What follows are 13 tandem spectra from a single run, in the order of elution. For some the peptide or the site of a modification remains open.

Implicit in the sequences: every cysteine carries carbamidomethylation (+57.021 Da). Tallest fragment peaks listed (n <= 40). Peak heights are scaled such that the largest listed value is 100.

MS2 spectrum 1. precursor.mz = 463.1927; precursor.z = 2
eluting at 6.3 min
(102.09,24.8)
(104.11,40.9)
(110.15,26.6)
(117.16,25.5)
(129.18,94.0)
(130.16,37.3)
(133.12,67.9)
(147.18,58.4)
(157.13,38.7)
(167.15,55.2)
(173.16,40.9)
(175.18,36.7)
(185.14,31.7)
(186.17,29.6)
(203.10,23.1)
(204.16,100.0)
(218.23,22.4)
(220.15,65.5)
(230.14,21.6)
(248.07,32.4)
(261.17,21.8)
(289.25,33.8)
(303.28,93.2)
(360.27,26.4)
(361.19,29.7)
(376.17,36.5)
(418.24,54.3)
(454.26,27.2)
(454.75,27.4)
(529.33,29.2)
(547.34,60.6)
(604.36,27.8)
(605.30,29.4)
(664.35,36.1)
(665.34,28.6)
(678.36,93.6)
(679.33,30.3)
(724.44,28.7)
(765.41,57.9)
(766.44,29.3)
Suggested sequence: CSMEDVGK
Estimated confidence: almost certain
Next best: none in contention
Mods: only the fixed ones
Chemical formula: C35H60N10O15S2
Monoisotopic mass: 924.3681 Da
Error: +3.0 ppm
Cleavages seen: 7 of 7
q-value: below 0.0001
Annotation: 204.16 y2; 129.18 y1-18; 678.36 y6; 303.28 y3; 133.12 a1; 220.15 a2; 547.34 y5; 147.18 y1; 765.41 y7; 418.24 y4; 104.11 M immonium; 248.07 b2; 679.33 y6 13C; 361.19 b3-18; 605.30 b5-18; 766.44 y7 13C; 529.33 y5-18; 454.26 prec-18(2+); 230.14 b2-18

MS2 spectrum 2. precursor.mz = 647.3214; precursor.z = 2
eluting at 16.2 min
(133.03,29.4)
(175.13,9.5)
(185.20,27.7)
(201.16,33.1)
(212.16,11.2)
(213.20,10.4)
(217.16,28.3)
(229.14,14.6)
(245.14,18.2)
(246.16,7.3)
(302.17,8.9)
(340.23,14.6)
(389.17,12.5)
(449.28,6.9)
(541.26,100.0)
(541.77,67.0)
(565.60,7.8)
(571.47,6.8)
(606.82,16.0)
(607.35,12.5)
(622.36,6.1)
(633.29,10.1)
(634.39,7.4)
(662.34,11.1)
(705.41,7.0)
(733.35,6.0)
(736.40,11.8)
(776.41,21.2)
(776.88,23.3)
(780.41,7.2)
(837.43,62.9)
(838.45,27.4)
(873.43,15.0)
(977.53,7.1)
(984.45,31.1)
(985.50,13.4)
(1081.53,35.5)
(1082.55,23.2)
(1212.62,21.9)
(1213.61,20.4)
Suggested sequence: VIPFGSEDTNSK
Estimated confidence: highly likely
Next best: none in contention
Mods: none
Chemical formula: C56H88N14O21
Monoisotopic mass: 1292.6248 Da
Error: +2.6 ppm
Cleavages seen: 5 of 11
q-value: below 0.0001
Annotation: 541.26 y10(2+); 837.43 y8; 1081.53 y10; 984.45 y9; 217.16 y2-17; 185.20 a2; 838.45 y8 13C; 1082.55 y10 13C; 985.50 y9 13C; 780.41 y7; 449.28 y4

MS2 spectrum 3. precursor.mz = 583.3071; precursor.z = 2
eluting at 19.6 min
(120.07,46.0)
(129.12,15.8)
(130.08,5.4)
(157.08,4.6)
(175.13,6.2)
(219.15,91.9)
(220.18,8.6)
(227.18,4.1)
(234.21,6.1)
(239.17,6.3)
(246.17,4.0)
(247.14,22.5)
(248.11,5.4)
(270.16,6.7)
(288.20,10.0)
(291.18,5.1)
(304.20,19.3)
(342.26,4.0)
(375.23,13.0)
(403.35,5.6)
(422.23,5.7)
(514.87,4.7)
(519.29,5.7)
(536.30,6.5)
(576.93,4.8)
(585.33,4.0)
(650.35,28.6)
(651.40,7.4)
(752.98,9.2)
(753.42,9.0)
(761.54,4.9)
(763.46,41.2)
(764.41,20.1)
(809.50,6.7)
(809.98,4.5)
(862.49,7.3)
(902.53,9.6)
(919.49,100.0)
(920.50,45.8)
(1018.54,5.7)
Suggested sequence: FVGVINNMGSK
Estimated confidence: almost certain
Next best: none in contention
Mods: none
Chemical formula: C51H84N14O15S
Monoisotopic mass: 1164.5961 Da
Error: +3.0 ppm
Cleavages seen: 9 of 10
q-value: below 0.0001
Annotation: 919.49 y9; 219.15 a2; 920.50 y9 13C; 763.46 y7; 650.35 y6; 247.14 b2; 764.41 y7 13C; 304.20 b3; 129.12 y1-18; 375.23 a4; 902.53 y9-17; 651.40 y6 13C; 862.49 y8; 536.30 y5; 234.21 y2; 422.23 y4; 1018.54 y10; 519.29 y5-17; 403.35 b4; 291.18 y3

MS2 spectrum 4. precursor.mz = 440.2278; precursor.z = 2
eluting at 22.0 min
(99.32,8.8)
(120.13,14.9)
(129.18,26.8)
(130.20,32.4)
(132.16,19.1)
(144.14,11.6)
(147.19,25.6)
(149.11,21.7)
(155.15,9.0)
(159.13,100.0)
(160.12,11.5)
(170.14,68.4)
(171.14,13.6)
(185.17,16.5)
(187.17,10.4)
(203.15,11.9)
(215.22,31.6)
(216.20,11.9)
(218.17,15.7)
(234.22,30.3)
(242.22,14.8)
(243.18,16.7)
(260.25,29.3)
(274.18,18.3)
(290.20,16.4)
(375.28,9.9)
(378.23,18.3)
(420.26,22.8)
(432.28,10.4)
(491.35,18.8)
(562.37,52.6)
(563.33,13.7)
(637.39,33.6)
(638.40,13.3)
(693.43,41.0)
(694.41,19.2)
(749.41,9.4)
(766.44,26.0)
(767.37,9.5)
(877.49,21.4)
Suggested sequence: IEFDDLK
Estimated confidence: almost certain
Next best: none in contention
Mods: none
Chemical formula: C40H62N8O14
Monoisotopic mass: 878.4385 Da
Error: +2.8 ppm
Cleavages seen: 5 of 6
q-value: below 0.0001
Annotation: 637.39 y5; 215.22 a2; 260.25 y2; 129.18 y1-18; 766.44 y6; 147.19 y1; 243.18 b2; 120.13 F immonium; 242.22 y2-18; 638.40 y5 13C; 375.28 y3; 767.37 y6 13C; 749.41 y6-17

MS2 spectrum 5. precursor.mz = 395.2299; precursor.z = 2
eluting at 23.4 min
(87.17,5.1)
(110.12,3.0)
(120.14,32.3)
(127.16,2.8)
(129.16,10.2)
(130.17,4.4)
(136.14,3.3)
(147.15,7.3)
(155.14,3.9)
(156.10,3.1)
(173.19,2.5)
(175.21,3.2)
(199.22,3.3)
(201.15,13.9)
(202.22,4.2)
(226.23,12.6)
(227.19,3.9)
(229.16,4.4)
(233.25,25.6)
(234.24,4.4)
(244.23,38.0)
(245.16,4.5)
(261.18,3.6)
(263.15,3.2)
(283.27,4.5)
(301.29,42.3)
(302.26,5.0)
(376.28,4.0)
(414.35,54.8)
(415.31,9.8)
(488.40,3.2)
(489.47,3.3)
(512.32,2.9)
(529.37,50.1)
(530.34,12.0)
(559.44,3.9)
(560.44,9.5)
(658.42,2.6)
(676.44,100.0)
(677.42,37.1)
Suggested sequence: IFDLGPK
Estimated confidence: almost certain
Next best: none in contention
Mods: none
Chemical formula: C38H60N8O10
Monoisotopic mass: 788.4432 Da
Error: +2.5 ppm
Cleavages seen: 6 of 6
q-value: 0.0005
Annotation: 676.44 y6; 414.35 y4; 529.37 y5; 301.29 y3; 244.23 y2; 677.42 y6 13C; 120.14 F immonium; 233.25 a2; 226.23 y2-18; 530.34 y5 13C; 129.16 y1-18; 415.31 y4 13C; 147.15 y1; 283.27 y3-18; 376.28 b3; 261.18 b2; 489.47 b4; 512.32 y5-17; 658.42 y6-18

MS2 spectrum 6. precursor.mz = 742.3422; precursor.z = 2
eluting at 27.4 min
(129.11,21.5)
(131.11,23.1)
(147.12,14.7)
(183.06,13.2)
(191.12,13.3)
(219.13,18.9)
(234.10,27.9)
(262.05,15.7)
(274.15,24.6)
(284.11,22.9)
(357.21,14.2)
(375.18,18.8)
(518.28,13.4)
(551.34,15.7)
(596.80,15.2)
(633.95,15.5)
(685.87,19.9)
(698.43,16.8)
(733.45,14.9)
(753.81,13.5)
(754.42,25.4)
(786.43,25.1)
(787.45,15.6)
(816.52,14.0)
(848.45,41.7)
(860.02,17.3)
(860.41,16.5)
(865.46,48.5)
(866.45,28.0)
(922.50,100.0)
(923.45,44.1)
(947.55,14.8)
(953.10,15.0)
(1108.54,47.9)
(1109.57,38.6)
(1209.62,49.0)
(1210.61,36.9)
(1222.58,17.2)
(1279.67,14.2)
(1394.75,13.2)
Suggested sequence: NFDCVGIDIESSK
Estimated confidence: highly likely
Next best: LCTWGPTFEESR at M+1 - less likely
Mods: only the fixed ones
Chemical formula: C62H98N16O24S
Monoisotopic mass: 1482.6661 Da
Error: +2.6 ppm
Cleavages seen: 4 of 12
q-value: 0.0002
Annotation for the first candidate: 848.45 y8; 234.10 y2 or a2; 129.11 y1-18; 1222.58 y11; 262.05 b2; 733.45 prec-18(2+); 947.55 y9; 147.12 y1

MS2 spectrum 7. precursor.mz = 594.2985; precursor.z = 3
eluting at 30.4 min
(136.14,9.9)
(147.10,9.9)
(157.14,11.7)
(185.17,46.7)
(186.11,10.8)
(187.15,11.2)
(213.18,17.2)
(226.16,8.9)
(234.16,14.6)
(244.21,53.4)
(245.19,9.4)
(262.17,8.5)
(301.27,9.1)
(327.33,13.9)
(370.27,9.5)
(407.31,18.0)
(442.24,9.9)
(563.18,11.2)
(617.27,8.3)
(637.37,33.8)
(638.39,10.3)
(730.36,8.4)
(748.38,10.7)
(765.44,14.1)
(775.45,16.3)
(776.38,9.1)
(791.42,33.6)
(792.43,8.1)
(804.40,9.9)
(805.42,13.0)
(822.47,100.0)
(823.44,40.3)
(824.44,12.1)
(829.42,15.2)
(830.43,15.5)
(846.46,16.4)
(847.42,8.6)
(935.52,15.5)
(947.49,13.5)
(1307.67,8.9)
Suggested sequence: VINFGEDALGQTEYPK
Estimated confidence: almost certain
Next best: none in contention
Mods: none
Chemical formula: C80H121N19O27
Monoisotopic mass: 1779.8679 Da
Error: +3.2 ppm
Cleavages seen: 11 of 15
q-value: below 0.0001
Annotation: 822.47 y7; 244.21 y2; 185.17 a2; 823.44 y7 13C; 637.37 y5; 407.31 y3; 213.18 b2; 846.46 b8; 775.45 b7; 935.52 y8; 829.42 b8-17; 765.44 y6; 327.33 b3; 805.42 y7-17; 748.38 y6-17; 638.39 y5 13C; 804.40 y7-18; 136.14 Y immonium; 147.10 y1; 776.38 b7 13C; 226.16 y2-18; 1307.67 y12; 847.42 b8 13C

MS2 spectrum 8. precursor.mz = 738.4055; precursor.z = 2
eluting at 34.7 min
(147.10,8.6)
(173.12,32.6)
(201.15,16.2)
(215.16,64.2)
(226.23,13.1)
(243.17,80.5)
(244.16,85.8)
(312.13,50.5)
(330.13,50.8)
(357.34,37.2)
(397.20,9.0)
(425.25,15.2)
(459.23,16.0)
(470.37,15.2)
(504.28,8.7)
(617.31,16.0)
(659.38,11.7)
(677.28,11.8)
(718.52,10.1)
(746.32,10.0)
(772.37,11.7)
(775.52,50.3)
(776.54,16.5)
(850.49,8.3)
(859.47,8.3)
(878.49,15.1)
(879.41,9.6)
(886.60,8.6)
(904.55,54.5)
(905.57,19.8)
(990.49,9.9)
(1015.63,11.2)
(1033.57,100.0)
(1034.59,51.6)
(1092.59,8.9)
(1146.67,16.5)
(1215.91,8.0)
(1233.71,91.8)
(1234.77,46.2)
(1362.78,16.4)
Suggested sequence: IESIEEGTFILPK
Estimated confidence: almost certain
Next best: none in contention
Mods: none
Chemical formula: C68H110N14O22
Monoisotopic mass: 1474.7919 Da
Error: +3.1 ppm
Cleavages seen: 12 of 12
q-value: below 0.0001
Annotation: 1033.57 y9; 1233.71 y11; 244.16 y2; 243.17 b2; 215.16 a2; 904.55 y8; 1034.59 y9 13C; 330.13 b3; 312.13 b3-18; 775.52 y7; 1234.77 y11 13C; 357.34 y3; 905.57 y8 13C; 776.54 y7 13C; 1146.67 y10; 1362.78 y12; 617.31 y5 or y11(2+); 425.25 b4-18; 470.37 y4; 226.23 y2-18; 1015.63 y9-18; 718.52 y6; 147.10 y1; 886.60 y8-18; 859.47 b8; 1215.91 y11-18

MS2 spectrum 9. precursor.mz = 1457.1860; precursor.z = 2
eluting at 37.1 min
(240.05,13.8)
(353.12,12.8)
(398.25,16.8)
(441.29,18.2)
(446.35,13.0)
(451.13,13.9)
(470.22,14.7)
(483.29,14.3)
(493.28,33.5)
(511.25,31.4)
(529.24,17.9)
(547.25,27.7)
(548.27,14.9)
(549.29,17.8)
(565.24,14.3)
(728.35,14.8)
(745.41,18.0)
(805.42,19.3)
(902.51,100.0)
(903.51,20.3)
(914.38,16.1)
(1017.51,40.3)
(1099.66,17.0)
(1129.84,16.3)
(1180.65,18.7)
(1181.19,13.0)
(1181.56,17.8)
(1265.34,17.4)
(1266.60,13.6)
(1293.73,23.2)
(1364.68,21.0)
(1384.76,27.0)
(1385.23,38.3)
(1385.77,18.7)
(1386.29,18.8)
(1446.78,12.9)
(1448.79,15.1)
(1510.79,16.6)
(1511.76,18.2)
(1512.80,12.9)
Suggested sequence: SGPNILYGNQGDTMTALYDPQQSIDSK
Estimated confidence: highly likely
Next best: none in contention
Mods: none
Chemical formula: C124H193N33O46S
Monoisotopic mass: 2912.3498 Da
Error: +2.6 ppm
Cleavages seen: 9 of 26
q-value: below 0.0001
Annotation: 902.51 y8; 1017.51 y9; 1385.23 y25(2+); 1293.73 y11; 1364.68 y12; 903.51 y8 13C; 805.42 y7; 1180.65 y10; 441.29 a5; 745.41 b7; 549.29 y5; 728.35 b7-17; 565.24 b6-17; 451.13 b5-18

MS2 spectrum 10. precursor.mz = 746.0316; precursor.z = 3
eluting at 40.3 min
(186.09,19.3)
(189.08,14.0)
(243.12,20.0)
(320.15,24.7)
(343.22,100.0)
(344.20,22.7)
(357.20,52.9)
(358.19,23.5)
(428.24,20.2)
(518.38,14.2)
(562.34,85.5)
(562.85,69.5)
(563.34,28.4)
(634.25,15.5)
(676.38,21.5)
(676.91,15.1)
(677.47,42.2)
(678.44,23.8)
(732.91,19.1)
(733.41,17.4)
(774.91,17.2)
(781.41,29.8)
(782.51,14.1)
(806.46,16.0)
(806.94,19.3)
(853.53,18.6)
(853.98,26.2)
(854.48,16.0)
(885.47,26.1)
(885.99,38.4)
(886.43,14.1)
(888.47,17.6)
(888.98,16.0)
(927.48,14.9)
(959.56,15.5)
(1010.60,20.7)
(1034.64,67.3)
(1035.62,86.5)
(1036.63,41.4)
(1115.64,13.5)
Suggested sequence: MGMFGTM(+15.99)IIDPAIRPMDPAR
Estimated confidence: highly likely
Next best: none in contention
Mods: oxidation on M7
Chemical formula: C96H158N26O27S4
Monoisotopic mass: 2235.0673 Da
Error: +2.6 ppm
Cleavages seen: 7 of 19
Annotation: 343.22 y3; 562.34 y10(2+); 885.47 b8 or y16(2+); 320.15 b3; 676.38 y12(2+); 732.91 y13(2+); 806.46 y14(2+); 189.08 b2

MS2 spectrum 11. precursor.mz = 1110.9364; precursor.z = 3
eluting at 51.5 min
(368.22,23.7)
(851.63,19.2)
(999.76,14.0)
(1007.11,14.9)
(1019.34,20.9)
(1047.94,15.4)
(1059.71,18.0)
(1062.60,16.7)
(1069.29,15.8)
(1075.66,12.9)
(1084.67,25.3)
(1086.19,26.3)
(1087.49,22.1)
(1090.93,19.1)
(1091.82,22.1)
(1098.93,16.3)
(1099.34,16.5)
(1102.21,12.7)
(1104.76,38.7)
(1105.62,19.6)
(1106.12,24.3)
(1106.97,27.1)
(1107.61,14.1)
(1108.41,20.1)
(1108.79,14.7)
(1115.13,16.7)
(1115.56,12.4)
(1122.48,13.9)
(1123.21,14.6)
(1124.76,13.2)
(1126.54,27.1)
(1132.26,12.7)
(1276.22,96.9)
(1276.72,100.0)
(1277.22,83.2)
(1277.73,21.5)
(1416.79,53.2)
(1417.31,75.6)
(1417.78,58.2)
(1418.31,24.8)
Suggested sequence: GQSIIPAIPPIPGTEITQPSKQDLEEIFSPK
Estimated confidence: about even
Next best: none in contention
Annotation: 1276.22 y23(2+); 1416.79 y26(2+); 1104.76 prec-18(3+); 368.22 b4-18; 1087.49 b11; 1059.71 a11 or y9-18; 999.76 b20(2+); 1122.48 y20(2+)

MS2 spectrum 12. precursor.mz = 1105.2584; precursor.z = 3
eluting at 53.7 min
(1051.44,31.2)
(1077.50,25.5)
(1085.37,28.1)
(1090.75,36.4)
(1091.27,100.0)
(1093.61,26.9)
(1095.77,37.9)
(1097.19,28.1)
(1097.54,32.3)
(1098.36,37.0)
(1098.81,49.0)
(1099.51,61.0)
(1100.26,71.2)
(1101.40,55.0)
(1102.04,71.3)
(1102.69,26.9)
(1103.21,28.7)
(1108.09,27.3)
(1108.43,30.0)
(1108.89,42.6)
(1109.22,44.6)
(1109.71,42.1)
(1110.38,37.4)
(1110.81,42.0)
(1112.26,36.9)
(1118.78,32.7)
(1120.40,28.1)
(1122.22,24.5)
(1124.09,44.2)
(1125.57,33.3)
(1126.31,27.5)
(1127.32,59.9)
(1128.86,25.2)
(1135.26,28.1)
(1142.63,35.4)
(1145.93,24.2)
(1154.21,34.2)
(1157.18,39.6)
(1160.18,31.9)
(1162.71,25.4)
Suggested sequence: GLFICTAELLPLSHPTVETGPPGPEVIELAR
Estimated confidence: about even
Next best: none in contention
Annotation: 1099.51 prec-18(3+); 1098.81 y21(2+)

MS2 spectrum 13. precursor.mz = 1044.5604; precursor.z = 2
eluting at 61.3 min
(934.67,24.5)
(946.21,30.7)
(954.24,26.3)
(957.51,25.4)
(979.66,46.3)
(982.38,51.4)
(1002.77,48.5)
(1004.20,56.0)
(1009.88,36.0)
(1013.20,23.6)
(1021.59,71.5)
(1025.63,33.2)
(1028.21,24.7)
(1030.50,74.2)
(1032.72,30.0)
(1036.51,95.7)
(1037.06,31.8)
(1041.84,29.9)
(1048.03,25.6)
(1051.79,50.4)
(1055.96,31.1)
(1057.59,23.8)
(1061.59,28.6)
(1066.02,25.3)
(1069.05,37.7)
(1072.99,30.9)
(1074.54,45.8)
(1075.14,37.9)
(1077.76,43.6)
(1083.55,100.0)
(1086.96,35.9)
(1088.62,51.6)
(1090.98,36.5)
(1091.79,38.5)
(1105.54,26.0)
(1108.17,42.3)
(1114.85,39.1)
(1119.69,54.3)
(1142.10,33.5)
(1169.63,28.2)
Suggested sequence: FYPIIEEIPIMLPDELR
Estimated confidence: about even
Next best: none in contention
Annotation: 1083.55 y9

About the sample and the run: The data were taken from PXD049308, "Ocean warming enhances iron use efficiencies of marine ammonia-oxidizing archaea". The sample derives from Nitrosopumilus maritimus SCM1. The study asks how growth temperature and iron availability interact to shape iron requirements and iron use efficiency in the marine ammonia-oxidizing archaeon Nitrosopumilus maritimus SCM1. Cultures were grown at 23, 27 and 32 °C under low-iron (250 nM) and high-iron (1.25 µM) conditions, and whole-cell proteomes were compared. For digestion, trypsin was used. Note that the instrument was Orbitrap Fusion. MS2 resolution: low (0.5 m/z tolerance).